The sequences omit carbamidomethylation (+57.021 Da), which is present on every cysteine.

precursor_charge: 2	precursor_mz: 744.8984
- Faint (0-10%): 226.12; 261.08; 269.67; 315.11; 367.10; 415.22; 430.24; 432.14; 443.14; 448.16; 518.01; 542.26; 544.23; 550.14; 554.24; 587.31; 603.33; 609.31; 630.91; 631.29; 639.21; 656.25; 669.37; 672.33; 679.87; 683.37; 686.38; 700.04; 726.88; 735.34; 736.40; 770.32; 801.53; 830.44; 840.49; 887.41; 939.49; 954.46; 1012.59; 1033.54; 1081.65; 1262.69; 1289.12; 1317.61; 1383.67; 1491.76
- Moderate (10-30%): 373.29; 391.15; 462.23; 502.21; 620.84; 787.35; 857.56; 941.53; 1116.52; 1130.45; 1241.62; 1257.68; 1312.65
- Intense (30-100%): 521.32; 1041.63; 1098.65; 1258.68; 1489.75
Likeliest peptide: MVCGPSGSQLVLLK (probable)
Molecular formula: C64H113N17O19S2
Monoisotopic mass: 1487.7840 Da
Mass error: -1.2 ppm
Bond coverage: 5 of 13
Protein match: Hepatocyte growth factor-like protein (MST1, P26927)
Protein positions: 560-573
Organism: Homo sapiens
Fragment assignments: 373.29 = y3+, 857.56 = y8+, 1041.63 = y10+, 521.32 = y10++, 1098.65 = y11+, 1258.68 = y12+, 391.15 = b3+, 448.16 = b4+, 1116.52 = b11+, 620.84 = y12-H2O++, 736.40 = parent-NH3++, 315.11 = internal CGP

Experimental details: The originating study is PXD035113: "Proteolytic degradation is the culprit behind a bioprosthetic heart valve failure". Organism: Homo sapiens. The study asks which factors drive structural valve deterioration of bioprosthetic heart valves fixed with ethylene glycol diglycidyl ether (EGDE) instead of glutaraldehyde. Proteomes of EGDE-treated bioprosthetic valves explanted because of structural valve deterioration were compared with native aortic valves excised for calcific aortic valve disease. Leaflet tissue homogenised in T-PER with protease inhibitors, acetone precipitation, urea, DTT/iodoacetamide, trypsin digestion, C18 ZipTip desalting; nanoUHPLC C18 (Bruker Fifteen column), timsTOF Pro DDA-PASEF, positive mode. Peptides were generated by digestion with trypsin.